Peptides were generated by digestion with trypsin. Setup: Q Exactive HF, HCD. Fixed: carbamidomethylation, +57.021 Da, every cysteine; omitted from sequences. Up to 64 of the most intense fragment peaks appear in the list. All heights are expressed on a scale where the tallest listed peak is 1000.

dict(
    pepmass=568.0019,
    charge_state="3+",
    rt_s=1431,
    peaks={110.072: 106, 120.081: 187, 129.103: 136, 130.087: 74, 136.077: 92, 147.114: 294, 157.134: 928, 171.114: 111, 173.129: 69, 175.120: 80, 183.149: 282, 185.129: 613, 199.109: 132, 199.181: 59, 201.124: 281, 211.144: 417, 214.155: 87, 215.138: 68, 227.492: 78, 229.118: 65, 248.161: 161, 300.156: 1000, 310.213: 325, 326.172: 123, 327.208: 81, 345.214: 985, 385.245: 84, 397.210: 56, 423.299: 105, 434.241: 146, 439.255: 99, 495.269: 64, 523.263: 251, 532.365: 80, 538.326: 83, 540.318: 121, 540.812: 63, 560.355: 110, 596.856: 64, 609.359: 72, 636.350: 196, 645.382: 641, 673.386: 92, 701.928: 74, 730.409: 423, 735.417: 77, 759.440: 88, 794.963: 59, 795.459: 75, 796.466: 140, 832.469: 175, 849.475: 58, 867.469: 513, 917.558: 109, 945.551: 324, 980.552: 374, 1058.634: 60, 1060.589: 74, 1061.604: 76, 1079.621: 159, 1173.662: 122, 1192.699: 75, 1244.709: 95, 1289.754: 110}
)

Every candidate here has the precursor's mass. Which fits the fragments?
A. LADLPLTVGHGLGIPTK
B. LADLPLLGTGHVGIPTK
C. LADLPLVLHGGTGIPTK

Candidate C. The b and y ion matches total 15 for A, 15 for B and 20 for C.

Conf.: 0.99
Assigned peaks: immonium H = 110.07; y1-18 = 129.10; y1-17 = 130.09; y1 = 147.11; a2 = 157.13; int(GI) = 171.11; int(LP-28) = 183.15; b2 = 185.13; int(PT) = 199.11; int(DL-28) = 201.12; int(LP) = 211.14; int(DL) = 229.12; y2 = 248.16; b3 = 300.16; int(PLV) = 310.21; int(DLP) = 326.17; y3-18 = 327.21; y3 = 345.21; int(ADLP) = 397.21; int(LPLV) = 423.30; y9^2+ = 434.24; int(DLPL) = 439.26; y11^2+ = 540.32; int(PLVLH) = 560.36; y12^2+ = 596.86; y13^2+ = 645.38; y7 = 673.39; y14^2+ = 701.93; y8 = 730.41; y15^2+ = 759.44; y16^2+ = 794.96; y16^2+ isotope = 795.46; y9 = 867.47; y10 = 980.55; y11-18 = 1061.60; y11 = 1079.62; y12 = 1192.70; b13 = 1244.71; y13 = 1289.75